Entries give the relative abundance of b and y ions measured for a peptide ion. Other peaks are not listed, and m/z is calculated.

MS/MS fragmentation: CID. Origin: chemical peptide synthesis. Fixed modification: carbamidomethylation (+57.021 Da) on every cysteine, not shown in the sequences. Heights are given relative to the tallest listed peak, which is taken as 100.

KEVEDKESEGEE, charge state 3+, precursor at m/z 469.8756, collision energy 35
<pre>
148.060=12 (y(1))
277.103=2 (y(2))
334.124=5 (y(3))
357.213=11 (b(3))
365.193=5 (b(6)^2)
404.172=2 (y(7)^2)
429.714=25 (b(7)^2)
461.685=7 (y(8)^2)
463.167=15 (y(4))
473.230=2 (b(8)^2)
486.256=2 (b(4))
526.207=2 (y(9)^2)
537.751=25 (b(9)^2)
566.262=38 (b(10)^2)
575.741=2 (y(10)^2)
601.283=2 (b(5))
630.783=100 (b(11)^2)
640.262=4 (y(11)^2)
679.242=2 (y(6))
</pre>

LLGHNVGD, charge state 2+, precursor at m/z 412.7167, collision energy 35
<pre>
134.045=14 (y(1))
191.066=28 (y(2))
227.175=33 (b(2))
284.197=2 (b(3))
290.135=4 (y(3))
317.687=4 (b(6)^2)
346.198=14 (b(7)^2)
356.175=8 (y(7)^2)
404.178=18 (y(4))
421.256=3 (b(4))
535.299=6 (b(5))
541.237=1 (y(5))
598.258=100 (y(6))
634.367=46 (b(6))
691.389=27 (b(7))
711.342=13 (y(7))
</pre>

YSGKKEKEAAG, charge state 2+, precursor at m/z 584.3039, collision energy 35
<pre>
218.114=1 (y(3))
251.103=2 (b(2))
282.661=2 (b(5)^2)
347.156=1 (y(4))
411.229=5 (b(7)^2)
430.745=5 (y(8)^2)
436.219=5 (b(4))
459.256=13 (y(9)^2)
475.251=9 (y(5))
502.772=30 (y(10)^2)
511.269=50 (b(9)^2)
546.788=100 (b(10)^2)
564.314=5 (b(5))
604.294=5 (y(6))
693.357=2 (b(6))
732.389=20 (y(7))
821.452=4 (b(7))
860.484=2 (y(8))
917.505=5 (y(9))
950.494=4 (b(8))
</pre>

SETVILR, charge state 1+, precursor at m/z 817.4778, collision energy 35
<pre>
288.203=3 (y(2))
318.130=7 (b(3))
401.287=3 (y(3))
417.198=11 (b(4))
500.355=5 (y(4))
530.282=7 (b(5))
601.403=100 (y(5))
643.366=2 (b(6))
730.446=1 (y(6))
</pre>

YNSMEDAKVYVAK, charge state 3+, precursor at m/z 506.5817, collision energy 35
<pre>
278.114=15 (b(2))
389.745=37 (y(7)^2)
447.258=3 (y(8)^2)
480.282=2 (y(4))
511.779=4 (y(9)^2)
577.300=10 (y(10)^2)
579.350=3 (y(5))
620.816=100 (y(11)^2)
677.837=27 (y(12)^2)
740.256=4 (b(6))
811.293=1 (b(7))
</pre>

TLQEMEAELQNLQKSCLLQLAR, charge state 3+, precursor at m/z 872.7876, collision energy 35
<pre>
246.156=2 (y(2))
343.198=3 (b(3))
359.240=15 (y(3))
472.240=6 (b(4))
487.299=37 (y(4))
544.816=16 (y(9)^2)
600.383=39 (y(5))
603.281=8 (b(5))
608.845=8 (y(10)^2)
665.387=11 (y(11)^2)
713.467=29 (y(6))
722.409=29 (y(12)^2)
732.323=8 (b(6))
786.438=32 (y(13)^2)
803.360=12 (b(7))
828.917=9 (b(14)^2)
842.980=35 (y(14)^2)
907.501=32 (y(15)^2)
932.403=12 (b(8))
943.020=59 (y(16)^2)
952.448=8 (b(16)^2)
960.530=18 (y(8))
1007.541=58 (y(17)^2)
1008.990=25 (b(17)^2)
1045.487=13 (b(9))
1065.532=58 (b(18)^2)
1073.061=58 (y(18)^2)
1088.625=3 (y(9))
1129.561=49 (b(19)^2)
1137.583=73 (y(19)^2)
1173.546=9 (b(10))
1186.103=89 (b(20)^2)
1201.612=73 (y(20)^2)
1216.683=2 (y(10))
1221.622=100 (b(21)^2)
1258.154=3 (y(21)^2)
1287.589=4 (b(11))
1400.673=10 (b(12))
1528.731=8 (b(13))
1743.858=1 (b(15))
</pre>

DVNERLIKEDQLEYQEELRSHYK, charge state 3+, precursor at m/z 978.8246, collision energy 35
<pre>
310.176=10 (y(2))
329.146=1 (b(3))
447.235=4 (y(3))
458.188=3 (b(4))
466.751=5 (y(7)^2)
484.780=1 (b(8)^2)
531.272=3 (y(8)^2)
534.267=12 (y(4))
549.301=4 (b(9)^2)
595.302=5 (y(9)^2)
606.815=11 (b(10)^2)
614.289=26 (b(5))
670.844=4 (b(11)^2)
676.833=19 (y(10)^2)
690.368=19 (y(5))
727.373=25 (b(6))
741.355=5 (y(11)^2)
791.907=6 (b(13)^2)
797.897=6 (y(12)^2)
803.452=30 (y(6))
840.457=91 (b(7))
861.926=61 (y(13)^2)
873.439=8 (b(14)^2)
919.439=31 (y(14)^2)
932.495=31 (y(7))
937.468=54 (b(15)^2)
968.552=20 (b(8))
983.961=3 (y(15)^2)
1001.989=10 (b(16)^2)
1048.008=8 (y(16)^2)
1061.537=35 (y(8))
1066.511=18 (b(17)^2)
1097.595=24 (b(9))
1104.550=5 (y(17)^2)
1123.053=10 (b(18)^2)
1161.092=16 (y(18)^2)
1189.596=28 (y(9))
1201.103=51 (b(19)^2)
1212.622=71 (b(10))
1244.619=21 (b(20)^2)
1303.664=5 (y(20)^2)
1313.149=100 (b(21)^2)
1340.680=8 (b(11))
1352.659=39 (y(10))
1360.686=3 (y(21)^2)
1394.680=19 (b(22)^2)
1453.765=5 (b(12))
1481.702=16 (y(11))
1582.807=12 (b(13))
1594.786=5 (y(12))
1722.845=1 (y(13))
1745.870=1 (b(14))
</pre>